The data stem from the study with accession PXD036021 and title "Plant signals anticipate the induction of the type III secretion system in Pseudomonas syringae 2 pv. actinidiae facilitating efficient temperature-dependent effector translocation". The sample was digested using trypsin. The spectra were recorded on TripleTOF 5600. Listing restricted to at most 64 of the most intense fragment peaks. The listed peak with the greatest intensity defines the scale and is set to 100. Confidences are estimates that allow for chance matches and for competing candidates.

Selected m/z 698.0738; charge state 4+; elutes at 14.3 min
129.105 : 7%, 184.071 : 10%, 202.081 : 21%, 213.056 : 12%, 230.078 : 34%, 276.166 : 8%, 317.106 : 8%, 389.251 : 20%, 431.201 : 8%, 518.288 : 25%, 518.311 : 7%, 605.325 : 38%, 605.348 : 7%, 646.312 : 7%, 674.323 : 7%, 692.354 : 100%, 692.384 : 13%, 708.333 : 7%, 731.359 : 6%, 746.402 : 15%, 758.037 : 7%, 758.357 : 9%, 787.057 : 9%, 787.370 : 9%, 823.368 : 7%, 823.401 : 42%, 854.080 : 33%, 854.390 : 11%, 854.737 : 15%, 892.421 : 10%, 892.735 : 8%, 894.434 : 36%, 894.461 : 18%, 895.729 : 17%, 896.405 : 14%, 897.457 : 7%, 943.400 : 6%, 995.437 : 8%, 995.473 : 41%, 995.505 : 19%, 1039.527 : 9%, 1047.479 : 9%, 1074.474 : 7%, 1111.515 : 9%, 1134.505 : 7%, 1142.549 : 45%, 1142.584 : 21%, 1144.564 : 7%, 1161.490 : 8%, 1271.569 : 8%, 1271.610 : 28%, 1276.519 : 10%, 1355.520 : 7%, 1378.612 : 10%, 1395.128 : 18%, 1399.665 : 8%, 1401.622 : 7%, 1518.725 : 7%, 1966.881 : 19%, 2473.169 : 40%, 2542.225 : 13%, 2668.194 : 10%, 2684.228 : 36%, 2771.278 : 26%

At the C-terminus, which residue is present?
That is arginine (R).

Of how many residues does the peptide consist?
Length: 25 residues.

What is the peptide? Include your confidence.
  NDSNSSTDRDALNKEFTAMSSELTR [0.99]

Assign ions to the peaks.
- 692.35: y6
- 1142.55: y10
- 823.40: y7
- 995.47: y9
- 2473.17: y22
- 605.33: y5
- 894.43: y8
- 230.08: b2
- 854.08: y23 3+
- 1271.61: y11
- 518.29: y4
- 202.08: a2
- 389.25: y3
- 1966.88: b18
- 1395.13: precursor 2+
- 2542.23: y23-H2O
- 1276.52: b12
- 892.42: y24 3+
- 787.06: y21 3+
- 1399.67: y12
- 276.17: y2
- 317.11: b3
- 758.04: y20 3+

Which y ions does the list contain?
y2, y3, y4, y5, y6, y7, y8, y9, y10, y11, y12, y20, y21, y22, y23 and y24.

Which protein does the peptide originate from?
Flagellin (hag, A0A2K4WSQ1), residues 101 to 125 (not unique: other genes encoding it, 1).

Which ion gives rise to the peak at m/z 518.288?
The peak at m/z 518.288 is the ion y4, which here means the last 4 residues (ELTR), charge 1+.